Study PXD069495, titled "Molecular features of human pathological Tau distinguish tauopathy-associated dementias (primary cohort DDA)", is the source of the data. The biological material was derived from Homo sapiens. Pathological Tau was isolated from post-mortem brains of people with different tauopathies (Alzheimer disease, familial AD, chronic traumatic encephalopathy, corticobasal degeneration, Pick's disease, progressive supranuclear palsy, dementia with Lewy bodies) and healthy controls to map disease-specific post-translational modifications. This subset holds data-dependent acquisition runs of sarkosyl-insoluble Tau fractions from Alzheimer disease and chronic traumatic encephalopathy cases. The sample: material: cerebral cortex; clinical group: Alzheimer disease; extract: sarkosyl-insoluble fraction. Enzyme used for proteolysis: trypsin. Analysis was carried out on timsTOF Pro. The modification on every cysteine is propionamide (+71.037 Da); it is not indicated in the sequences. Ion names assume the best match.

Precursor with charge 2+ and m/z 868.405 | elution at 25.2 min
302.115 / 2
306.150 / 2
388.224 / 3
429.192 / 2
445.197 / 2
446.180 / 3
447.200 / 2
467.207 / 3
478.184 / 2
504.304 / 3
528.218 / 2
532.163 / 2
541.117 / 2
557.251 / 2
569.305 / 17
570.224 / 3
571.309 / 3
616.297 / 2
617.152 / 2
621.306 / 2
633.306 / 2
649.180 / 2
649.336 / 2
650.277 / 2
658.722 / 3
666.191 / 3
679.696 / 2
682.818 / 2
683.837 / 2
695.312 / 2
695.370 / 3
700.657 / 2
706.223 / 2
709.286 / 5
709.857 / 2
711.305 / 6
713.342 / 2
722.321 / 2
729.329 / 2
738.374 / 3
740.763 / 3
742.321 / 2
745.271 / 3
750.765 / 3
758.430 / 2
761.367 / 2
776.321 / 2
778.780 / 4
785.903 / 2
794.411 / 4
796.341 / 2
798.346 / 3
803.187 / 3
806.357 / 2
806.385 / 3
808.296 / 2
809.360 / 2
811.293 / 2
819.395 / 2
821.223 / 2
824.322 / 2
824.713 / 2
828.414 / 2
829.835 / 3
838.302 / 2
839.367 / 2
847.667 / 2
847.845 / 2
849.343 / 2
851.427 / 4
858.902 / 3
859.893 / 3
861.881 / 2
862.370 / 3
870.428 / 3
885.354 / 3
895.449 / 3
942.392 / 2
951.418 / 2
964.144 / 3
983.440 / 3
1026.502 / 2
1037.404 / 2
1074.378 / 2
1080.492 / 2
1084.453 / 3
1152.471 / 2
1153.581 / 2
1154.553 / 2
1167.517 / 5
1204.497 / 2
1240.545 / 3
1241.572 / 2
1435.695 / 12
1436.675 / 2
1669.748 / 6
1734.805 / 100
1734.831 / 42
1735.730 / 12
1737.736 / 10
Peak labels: 569.305 (y5); 794.411 (y8 +PGA); 851.427 (y9 +G); 1153.581 (y13); 1435.695 (y17); 711.305 (b10); 798.346 (b11 +S); 885.354 (b12 +S); 942.392 (b13 +G); 1167.517 (b16 +PGA); 859.893 (precursor-NH3^2)
Leading candidate: GAGDPGGAGASSGPGAPAEPR
Probability: 0.90
Mods: none
Monoisotopic mass: 1734.7921 Da
Explained intensity: 14%
Backbone bonds with an ion: 7 of 20
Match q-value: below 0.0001
Source protein: Multiple epidermal growth factor-like domains protein 8 (MEGF8, Q7Z7M0)
Neutral mass: 1734.795 Da